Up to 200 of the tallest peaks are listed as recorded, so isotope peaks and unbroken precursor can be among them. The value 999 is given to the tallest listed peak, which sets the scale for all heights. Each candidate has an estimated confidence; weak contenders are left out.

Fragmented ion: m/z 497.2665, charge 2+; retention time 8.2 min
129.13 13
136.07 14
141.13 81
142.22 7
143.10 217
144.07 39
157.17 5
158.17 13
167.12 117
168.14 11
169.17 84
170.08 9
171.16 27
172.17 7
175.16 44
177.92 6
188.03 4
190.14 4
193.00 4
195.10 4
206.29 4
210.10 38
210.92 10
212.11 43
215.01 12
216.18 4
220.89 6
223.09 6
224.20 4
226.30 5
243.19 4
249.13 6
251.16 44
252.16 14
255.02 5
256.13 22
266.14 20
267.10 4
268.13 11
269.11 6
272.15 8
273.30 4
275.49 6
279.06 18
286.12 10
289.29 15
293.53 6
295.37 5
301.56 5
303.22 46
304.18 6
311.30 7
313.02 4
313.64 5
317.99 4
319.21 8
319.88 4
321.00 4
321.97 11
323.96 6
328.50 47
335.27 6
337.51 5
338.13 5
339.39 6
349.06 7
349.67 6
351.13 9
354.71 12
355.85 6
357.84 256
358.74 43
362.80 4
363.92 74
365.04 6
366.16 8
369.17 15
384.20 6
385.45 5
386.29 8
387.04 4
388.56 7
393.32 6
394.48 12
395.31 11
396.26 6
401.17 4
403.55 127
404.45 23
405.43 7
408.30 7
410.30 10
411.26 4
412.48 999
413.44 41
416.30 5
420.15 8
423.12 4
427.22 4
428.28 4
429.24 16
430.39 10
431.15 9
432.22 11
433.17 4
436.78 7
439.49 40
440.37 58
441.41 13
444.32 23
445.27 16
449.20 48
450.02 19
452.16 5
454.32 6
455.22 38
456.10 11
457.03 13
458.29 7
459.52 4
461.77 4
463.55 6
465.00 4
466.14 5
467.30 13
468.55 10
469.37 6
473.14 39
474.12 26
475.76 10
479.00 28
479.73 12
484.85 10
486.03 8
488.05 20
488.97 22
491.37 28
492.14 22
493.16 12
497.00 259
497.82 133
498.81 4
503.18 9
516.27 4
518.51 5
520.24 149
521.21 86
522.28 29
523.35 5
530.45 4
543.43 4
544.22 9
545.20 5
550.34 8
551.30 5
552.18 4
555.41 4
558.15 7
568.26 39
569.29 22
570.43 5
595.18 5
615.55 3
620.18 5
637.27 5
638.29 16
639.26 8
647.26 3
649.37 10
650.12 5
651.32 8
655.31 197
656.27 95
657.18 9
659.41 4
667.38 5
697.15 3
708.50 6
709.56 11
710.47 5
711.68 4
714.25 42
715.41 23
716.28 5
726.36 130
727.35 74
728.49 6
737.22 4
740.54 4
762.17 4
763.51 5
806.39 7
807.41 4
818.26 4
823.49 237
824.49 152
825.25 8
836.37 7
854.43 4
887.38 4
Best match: GIPASQHQR - 0.99
Mods: none | Elemental formula: C41H68N16O13 | Calculated monoisotopic mass: 992.5152 Da | Error: +3.3 ppm | Matched intensity: 43% | Bond coverage: 7 of 8 | Order not fixed by the main ion series: G1-I2
What each peak is: 143.10 a_2, 171.16 b_2, 175.16 y_1, 303.22 y_2, 363.92 y_6^2, 412.48 y_7^2, 440.37 y_3, 441.41 y_3 13C, 568.26 y_4, 655.31 y_5, 656.27 y_5 13C, 726.36 y_6, 727.35 y_6 13C, 823.49 y_7, 824.49 y_7 13C

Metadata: The sample is from Sus scrofa domesticus. Extracellular vesicles isolated by differential ultracentrifugation and 0.22 µm filtration; lysed in 8 M urea, trypsin digested; nano-LC C18 75 min gradient on UltiMate 3000 coupled to Orbitrap Fusion Lumos, positive mode, data-dependent acquisition. Conditions of this sample: strain: Duroc; material: seminal plasma extracellular vesicles; method: nano-LC C18, Orbitrap Fusion Lumos, positive mode, data-dependent acquisition. Protease used: trypsin. Precursors were fragmented using HCD. Fragment m/z values are accurate only to about 0.5.